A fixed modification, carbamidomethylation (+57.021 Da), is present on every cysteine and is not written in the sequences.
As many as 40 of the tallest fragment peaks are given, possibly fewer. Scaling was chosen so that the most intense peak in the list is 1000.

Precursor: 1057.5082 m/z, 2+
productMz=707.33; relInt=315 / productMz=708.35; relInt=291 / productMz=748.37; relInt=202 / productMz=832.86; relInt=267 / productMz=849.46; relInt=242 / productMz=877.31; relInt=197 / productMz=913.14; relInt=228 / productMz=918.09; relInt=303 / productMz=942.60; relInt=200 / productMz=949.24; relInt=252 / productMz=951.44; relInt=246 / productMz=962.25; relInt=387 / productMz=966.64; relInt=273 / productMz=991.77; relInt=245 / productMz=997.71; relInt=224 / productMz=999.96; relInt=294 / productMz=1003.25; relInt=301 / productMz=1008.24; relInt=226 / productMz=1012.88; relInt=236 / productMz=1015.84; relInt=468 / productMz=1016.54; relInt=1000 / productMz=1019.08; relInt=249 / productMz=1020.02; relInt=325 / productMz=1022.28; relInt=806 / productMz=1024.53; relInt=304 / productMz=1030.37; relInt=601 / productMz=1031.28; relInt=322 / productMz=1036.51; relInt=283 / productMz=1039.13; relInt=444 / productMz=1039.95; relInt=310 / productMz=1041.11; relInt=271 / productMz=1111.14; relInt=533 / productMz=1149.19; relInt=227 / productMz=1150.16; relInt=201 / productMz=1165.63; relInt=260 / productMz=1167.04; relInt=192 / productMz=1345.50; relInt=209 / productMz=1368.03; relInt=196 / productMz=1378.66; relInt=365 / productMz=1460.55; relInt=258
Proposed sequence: TWVDSFGEMVLTNLTTGDK - 60%; other - 40%
Identified fragments: 748.37 (y7); 849.46 (y8); 962.25 (y9); 1378.66 (y13)

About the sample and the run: The sample was digested using trypsin. Ions fragmented via CID. The fragment scans are low resolution (about ±0.5 m/z).